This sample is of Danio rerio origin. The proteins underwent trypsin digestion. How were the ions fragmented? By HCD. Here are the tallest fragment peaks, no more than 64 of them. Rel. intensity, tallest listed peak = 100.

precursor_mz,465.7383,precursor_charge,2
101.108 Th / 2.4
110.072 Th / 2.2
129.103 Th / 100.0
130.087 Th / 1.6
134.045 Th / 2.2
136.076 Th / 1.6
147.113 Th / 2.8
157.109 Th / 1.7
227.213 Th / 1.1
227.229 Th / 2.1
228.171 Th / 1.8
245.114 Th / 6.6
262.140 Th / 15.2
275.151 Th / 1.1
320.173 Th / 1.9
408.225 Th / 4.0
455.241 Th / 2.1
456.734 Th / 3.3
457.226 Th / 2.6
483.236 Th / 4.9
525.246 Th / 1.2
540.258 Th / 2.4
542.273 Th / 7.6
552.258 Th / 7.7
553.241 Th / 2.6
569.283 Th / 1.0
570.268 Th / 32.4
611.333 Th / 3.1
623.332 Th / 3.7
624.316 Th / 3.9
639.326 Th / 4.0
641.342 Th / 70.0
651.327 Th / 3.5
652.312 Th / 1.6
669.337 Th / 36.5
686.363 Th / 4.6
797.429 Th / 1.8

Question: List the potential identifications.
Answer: RYYSVKD, probability 0.99

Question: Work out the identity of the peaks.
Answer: 101.108 [imm. K], 134.045 [y1+], 136.076 [imm. Y], 245.114 [y2-NH3+], 262.140 [y2+], 320.173 [b2+], 455.241 [a3+], 456.734 [precursor-H2O++], 457.226 [precursor-NH3++], 483.236 [b3+], 542.273 [a4+], 552.258 [b4-H2O+], 553.241 [b4-NH3+], 570.268 [b4+], 641.342 [a5+], 651.327 [b5-H2O+], 652.312 [b5-NH3+], 669.337 [b5+], 797.429 [b6+]

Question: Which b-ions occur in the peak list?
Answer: b2, b3, b4, b5 and b6.

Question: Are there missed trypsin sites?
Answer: After R1 and K6; 2 in total.

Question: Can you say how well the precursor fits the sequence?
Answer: By calculation the m/z is 465.7376, which means an error of +1.5 ppm.

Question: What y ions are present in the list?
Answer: y1 and y2.